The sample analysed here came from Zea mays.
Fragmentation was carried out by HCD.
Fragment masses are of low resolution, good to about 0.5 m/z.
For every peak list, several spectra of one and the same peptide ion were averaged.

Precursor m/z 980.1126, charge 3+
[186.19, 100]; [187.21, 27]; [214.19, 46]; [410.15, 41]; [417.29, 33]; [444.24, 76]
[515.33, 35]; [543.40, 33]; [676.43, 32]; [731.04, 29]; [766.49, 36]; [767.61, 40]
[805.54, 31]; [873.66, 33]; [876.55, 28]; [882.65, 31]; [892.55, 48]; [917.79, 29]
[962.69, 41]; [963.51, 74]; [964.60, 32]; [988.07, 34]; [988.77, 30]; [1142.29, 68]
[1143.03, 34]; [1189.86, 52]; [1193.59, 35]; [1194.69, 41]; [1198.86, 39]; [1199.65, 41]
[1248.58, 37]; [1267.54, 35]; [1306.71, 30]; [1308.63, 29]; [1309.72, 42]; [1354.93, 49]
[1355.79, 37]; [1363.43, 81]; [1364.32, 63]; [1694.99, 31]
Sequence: NVDDVISLNHHSEAVDTEASEQMNQR (confidence 0.99)
Calculated mass: 2937.3159 Da
Matched intensity: 57%
Bond coverage: 12 of 25
Assigned peaks:
| m/z | ion |
|---|---|
| 186.19 | a(2) |
| 214.19 | b(2) |
| 417.29 | y(3) |
| 444.24 | b(4) |
| 543.40 | b(5) |
| 676.43 | y(5) |
| 731.04 | b(13) 2+ or y(13)-H2O 2+ |
| 766.49 | b(14) 2+ |
| 805.54 | y(6) |
| 873.66 | b(16) 2+ |
| 892.55 | y(7) |
| 963.51 | y(8) |
| 964.60 | y(8) iso1 |
| 988.77 | b(18) 2+ |
| 1142.29 | y(20) 2+ |
| 1193.59 | y(10) |
| 1198.86 | y(21) 2+ |
| 1248.58 | y(22) 2+ |
| 1308.63 | y(11) |
| 1309.72 | b(24)-H2O 2+ |
| 1363.43 | y(24) 2+ |